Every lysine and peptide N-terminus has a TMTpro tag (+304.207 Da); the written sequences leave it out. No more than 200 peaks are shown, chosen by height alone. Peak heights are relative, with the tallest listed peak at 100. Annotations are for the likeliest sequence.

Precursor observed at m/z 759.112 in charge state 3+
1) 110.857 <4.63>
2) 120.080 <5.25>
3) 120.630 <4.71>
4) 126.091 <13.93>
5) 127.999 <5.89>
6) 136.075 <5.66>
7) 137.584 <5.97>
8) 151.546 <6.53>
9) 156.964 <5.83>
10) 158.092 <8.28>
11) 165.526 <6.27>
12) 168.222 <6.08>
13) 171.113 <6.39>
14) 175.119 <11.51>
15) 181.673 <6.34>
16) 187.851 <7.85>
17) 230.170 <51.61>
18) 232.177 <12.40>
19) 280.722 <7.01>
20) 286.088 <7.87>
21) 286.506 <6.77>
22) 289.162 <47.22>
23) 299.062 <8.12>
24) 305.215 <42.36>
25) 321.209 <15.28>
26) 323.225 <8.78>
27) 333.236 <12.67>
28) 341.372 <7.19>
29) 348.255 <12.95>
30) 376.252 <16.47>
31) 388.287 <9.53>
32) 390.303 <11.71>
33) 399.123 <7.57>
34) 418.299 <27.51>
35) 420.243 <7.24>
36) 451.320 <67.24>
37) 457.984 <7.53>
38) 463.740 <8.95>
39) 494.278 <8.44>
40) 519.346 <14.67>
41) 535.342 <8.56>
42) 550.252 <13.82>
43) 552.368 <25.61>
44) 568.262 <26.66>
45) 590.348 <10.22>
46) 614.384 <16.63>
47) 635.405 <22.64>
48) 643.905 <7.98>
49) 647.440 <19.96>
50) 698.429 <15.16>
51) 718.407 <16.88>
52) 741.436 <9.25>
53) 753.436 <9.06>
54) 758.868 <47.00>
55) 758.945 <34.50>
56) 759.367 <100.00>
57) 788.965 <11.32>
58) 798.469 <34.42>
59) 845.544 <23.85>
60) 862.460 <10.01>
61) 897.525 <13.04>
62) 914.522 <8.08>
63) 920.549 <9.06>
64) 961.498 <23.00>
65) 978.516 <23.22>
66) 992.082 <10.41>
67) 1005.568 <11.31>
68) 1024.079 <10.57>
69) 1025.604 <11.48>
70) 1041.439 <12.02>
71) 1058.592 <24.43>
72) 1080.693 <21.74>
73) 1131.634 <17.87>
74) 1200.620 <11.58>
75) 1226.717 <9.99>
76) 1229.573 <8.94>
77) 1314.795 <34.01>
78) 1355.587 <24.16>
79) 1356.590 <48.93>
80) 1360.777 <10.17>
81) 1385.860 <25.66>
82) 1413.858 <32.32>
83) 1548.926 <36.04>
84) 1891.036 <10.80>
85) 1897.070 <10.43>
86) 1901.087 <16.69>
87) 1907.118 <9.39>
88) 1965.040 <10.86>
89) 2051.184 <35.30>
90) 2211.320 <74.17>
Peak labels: [(451.320, "y1"), (552.368, "y2"), (862.460, "y4"), (418.299, "b1"), (519.346, "b2"), (1080.693, "b4"), (614.384, "b5²⁺"), (1314.795, "b6"), (1413.858, "b7"), (788.965, "b8²⁺"), (535.342, "y2-NH3"), (635.405, "y3-CH4SO"), (798.469, "y4-CH4SO"), (1131.634, "y7-CH4SO"), (698.429, "b7-H2O²⁺"), (390.303, "a1"), (1385.860, "a7"), (753.436, "prec-NH3³⁺"), (120.080, "imm F"), (136.075, "imm Y"), (305.215, "whole tag")]
Peptide: LTKEFSVYM[Oxidation]TK
Reliability: 0.99
Modifications: oxidation on M9
Monoisotopic mass: 2274.3115 Da
Intensity explained: 29%
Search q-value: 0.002
Protein: Aspartate aminotransferase, mitochondrial (Got2, P05202)
Location: 394-404
Species: Mus musculus
Neutral mass: 2274.314 Da
Order taken from the database: K3-E4

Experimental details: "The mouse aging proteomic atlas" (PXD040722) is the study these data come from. Source organism: Mus musculus. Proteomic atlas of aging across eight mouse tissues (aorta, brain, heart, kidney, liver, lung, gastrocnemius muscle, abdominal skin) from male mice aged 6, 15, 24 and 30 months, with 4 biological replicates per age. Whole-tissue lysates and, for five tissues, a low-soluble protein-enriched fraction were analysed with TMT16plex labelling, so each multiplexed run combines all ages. The sample: strain: C57BL/6J; genotype: wild type; mixed in run: ages 6, 15, 24 and 30 months. Protein digestion was performed with trypsin. These spectra were measured on Orbitrap Fusion Lumos.